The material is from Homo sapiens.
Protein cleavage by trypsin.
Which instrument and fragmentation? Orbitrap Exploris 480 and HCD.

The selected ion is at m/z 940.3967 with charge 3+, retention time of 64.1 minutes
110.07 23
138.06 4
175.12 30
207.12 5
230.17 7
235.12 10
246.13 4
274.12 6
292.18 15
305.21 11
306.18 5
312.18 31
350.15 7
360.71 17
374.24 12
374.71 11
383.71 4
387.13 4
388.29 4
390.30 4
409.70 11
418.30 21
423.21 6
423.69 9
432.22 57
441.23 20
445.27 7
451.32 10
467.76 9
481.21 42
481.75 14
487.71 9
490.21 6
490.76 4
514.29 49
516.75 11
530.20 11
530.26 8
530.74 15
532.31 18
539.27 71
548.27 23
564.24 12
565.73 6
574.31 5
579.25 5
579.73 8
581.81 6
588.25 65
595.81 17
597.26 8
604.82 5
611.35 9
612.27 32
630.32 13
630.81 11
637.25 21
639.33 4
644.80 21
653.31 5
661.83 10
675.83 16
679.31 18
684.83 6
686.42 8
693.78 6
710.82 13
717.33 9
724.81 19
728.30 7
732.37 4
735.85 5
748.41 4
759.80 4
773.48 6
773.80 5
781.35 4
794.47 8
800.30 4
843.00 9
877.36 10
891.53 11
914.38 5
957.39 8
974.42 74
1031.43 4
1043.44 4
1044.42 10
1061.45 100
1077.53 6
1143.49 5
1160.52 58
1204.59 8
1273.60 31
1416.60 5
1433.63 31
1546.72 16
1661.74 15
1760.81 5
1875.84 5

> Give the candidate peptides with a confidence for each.
[TMTpro]-S[Phospho]AS[Phospho]PHDVDLC[Carbamidomethyl]LVSPC[Carbamidomethyl]EFEHR [90%]

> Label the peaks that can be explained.
110.07: H immonium | 175.12: y1 | 207.12: int. PH-CO | 235.12: int. PH | 246.13: int. LC[Carbamidomethyl]-CO | 274.12: int. LC[Carbamidomethyl] | 305.21: whole tag | 312.18: y2 | 350.15: int. PHD | 387.13: int. PC[Carbamidomethyl]E | 423.21: y3-H2O | 423.69: b5-H3PO4++ | 441.23: y3 | 445.27: b2-H3PO4 | 481.21: b6-H3PO4++ | 487.71: y7++ | 530.20: b6++ | 530.74: b7-H3PO4++ | 564.24: int. PHDVD | 579.73: b7++ | 588.25: b8-H3PO4++ | 612.27: b3-H3PO4 | 637.25: b8++ | 644.80: b9-H3PO4++ | 693.78: b9++ | 717.33: y5 | 724.81: b10-H3PO4++ | 773.80: b10++ | 781.35: b11-H3PO4++ | 800.30: int. PC[Carbamidomethyl]EFEH | 877.36: y6 | 914.38: b13-H2O++ | 957.39: y7-NH3 | 974.42: y7 | 1043.44: y8-H2O | 1044.42: y8-NH3 | 1061.45: y8 | 1143.49: y9-NH3 | 1160.52: y9 | 1273.60: y10 | 1416.60: y11-NH3 | 1433.63: y11 | 1546.72: y12 | 1661.74: y13 | 1760.81: y14 | 1875.84: y15

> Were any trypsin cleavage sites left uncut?
Missed cleavages: none.